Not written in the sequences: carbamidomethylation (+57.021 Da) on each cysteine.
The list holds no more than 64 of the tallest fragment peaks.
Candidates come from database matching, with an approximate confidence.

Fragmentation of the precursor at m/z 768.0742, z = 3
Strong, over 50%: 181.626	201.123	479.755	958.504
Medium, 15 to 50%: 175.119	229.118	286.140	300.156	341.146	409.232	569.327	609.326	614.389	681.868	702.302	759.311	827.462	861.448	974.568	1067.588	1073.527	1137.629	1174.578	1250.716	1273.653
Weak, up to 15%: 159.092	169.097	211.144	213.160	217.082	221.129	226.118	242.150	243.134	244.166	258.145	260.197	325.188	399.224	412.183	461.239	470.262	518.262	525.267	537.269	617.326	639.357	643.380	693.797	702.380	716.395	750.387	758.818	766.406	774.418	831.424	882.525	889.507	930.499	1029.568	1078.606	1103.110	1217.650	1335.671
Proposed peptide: DIALGVFDVVVTDPSCPASVLK
Confidence in the match: confident, 99%
Lower-ranked matches: -
Calculated monoisotopic mass: 2301.1926 Da | Precursor mass error: +3.5 ppm | Bonds covered: 15 of 21 | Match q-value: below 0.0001 | Precursor neutral mass: 2301.201 Da | Order not shown by the fragments: D1-I2, L4-G5, P17-V20, L21-K22
Fragment matches:
int PA 169.097
a2 201.123
int VL 213.160
int TD 217.082
b2 229.118
int ALG 242.150
int ASV 258.145
y2 260.197
b3 300.156
int VFDV 461.239
b5 470.262
y9^2 479.755
y10^2 537.269
b6 569.327
y6 614.389
b7 716.395
y7 774.418
b8 831.424
y8 861.448
b9 930.499
y9 958.504
b10 1029.568
y10 1073.527
y11 1174.578
y12 1273.653

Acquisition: The material is from Cricetulus griseus. The proteins underwent trypsin digestion. Note that the data were acquired on Orbitrap Eclipse with HCD fragmentation.